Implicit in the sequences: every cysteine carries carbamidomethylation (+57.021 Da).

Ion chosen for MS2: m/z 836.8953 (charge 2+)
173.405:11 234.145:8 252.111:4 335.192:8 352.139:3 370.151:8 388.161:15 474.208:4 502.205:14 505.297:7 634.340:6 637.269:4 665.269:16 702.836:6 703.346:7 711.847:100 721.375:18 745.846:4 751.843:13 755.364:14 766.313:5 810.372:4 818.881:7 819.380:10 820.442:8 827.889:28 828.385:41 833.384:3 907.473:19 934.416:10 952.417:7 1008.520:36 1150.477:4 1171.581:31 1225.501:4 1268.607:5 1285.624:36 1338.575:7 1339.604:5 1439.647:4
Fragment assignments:
y2	234.15
y3	335.19
y5	505.30
y6	634.34
y7	721.38
y8	820.44
y9	907.47
y10	1008.52
y11	1171.58
y12	1285.62
y13++	711.85
y14++	755.36
b3	388.16
b4	502.21
b5	665.27
b6	766.31
b8	952.42
b11	1225.50
b13	1439.65
y12-NH3	1268.61
y13-H2O++	702.84
b3-H2O	370.15
b8-H2O	934.42
b10-H2O	1150.48
a4	474.21
a5	637.27
p-H2O++	827.89
p-NH3++	828.39
internal HN	252.11
Peptide call: YSHNYTSVSEGLTSK
Probability: 0.99
Modifications: none | Calculated mass: 1671.7740 Da | Backbone bonds with an ion: 13 of 14 | Protein match: Leucine-specific-binding protein (livK, A0A0D8FQH3) | Taxon: Ferrimicrobium acidiphilum | Observed mass: 1671.776 Da | Cleavage: one end was not made by the enzyme | Order taken from the database: S14-K15

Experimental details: Sample organism: Ferrimicrobium acidiphilum DSM 19497. Sample details: strain: DSM 19497; material: cells. The peptides come from proteins digested with trypsin. Instrument: Orbitrap Fusion; fragmentation: HCD.